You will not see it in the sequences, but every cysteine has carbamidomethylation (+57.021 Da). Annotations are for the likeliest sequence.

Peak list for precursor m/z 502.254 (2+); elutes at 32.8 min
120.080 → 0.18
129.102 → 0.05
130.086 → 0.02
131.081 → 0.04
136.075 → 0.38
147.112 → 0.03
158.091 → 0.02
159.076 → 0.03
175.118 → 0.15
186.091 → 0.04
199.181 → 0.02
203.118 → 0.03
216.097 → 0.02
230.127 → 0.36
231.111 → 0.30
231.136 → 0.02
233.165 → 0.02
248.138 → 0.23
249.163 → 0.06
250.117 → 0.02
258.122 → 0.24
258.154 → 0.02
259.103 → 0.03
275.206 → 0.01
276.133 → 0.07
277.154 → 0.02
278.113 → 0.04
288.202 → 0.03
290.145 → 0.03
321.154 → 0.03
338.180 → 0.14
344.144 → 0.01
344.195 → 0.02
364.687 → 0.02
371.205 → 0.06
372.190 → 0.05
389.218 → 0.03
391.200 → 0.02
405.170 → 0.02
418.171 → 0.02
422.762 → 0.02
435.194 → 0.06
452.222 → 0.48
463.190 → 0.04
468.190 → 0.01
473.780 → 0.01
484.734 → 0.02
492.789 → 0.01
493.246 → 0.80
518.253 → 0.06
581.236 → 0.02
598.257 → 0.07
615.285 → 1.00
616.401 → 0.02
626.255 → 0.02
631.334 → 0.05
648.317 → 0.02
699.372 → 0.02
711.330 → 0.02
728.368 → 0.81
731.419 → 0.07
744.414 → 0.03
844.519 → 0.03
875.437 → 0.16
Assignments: y4 615.285, y5 728.368, parent-H2O++ 493.246, y3 452.222, Imm-Y 136.075, b2-H2O 258.122, a2 248.138, Imm-F 120.080, y6 875.437, y1 175.118, y2 338.180, b2 276.133, y4-NH3 598.257, b3-H2O 371.205, y3-NH3 435.194, b3-NH3 372.190, internal YN 278.113, y2-NH3 321.154, b3 389.218, b2-NH3 259.103, b5-H2O 648.317, y5++ 364.687, y1-NH3 158.091, internal LY 277.154, internal YN-CO 250.117
Best candidate: QFLYNYR [almost certain]
Calculated monoisotopic mass: 1002.4923 Da | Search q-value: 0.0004 | Protein: Proteasome subunit beta (pbs-1, Q966I8) | Protein positions: 111-117 | Taxon: Caenorhabditis elegans

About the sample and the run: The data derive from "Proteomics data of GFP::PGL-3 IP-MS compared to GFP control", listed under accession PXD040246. The sample was prepared from Caenorhabditis elegans. Conditions of this sample: material: embryos; treatment: heat stress (26 °C); extract: GFP-Trap immunoprecipitation. Peptides were produced with trypsin as the protease. MS/MS on Orbitrap Exploris 480, fragmentation by HCD.